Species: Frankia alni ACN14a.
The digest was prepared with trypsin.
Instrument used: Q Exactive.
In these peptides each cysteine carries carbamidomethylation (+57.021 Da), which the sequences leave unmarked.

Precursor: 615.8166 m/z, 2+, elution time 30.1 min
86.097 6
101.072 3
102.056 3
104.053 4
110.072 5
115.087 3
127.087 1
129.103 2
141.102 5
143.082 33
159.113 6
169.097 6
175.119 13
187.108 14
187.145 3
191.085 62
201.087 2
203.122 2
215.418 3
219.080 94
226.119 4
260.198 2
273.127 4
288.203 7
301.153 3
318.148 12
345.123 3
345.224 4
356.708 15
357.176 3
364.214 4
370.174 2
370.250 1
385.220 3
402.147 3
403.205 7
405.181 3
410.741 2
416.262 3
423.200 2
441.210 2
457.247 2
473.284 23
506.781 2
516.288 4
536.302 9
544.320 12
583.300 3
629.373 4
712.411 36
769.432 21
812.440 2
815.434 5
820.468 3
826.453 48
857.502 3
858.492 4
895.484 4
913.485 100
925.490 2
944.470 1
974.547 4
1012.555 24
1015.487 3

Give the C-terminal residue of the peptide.
Arginine, written R.

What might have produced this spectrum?
- SMVSGGPAAGAGLR: 99%

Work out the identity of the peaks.
y(11) = 913.485 | b(2) = 219.080 | a(2) = 191.085 | y(10) = 826.453 | y(8) = 712.411 | internal AA = 143.082 | y(12) = 1012.555 | y(5) = 473.284 | y(9) = 769.432 | y(8)++ = 356.708 | internal VS = 187.108 | y(1) = 175.119 | y(6) = 544.320 | b(3) = 318.148 | y(2) = 288.203 | internal VS-CO = 159.113 | imm L/I = 86.097 | internal PA = 169.097 | internal PA-CO = 141.102 | y(3) = 345.224 | internal GPA = 226.119 | imm M = 104.053 | y(9)++ = 385.220 | y(4) = 416.262 | internal VSGG = 301.153 | b(4) = 405.181 | internal AA-CO = 115.087 | y(11)++ = 457.247 | y(12)++ = 506.781

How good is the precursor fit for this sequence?
Error 0.0 ppm vs. calculated m/z 615.8166.

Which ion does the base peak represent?
That's y(11) at m/z 913.485, in other words the last 11 residues (SGGPAAGAGLR), charge 1+.

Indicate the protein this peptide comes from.
Serine protease, heat shock protein (FRAAL0094, Q0RUG4), residues 303 to 316.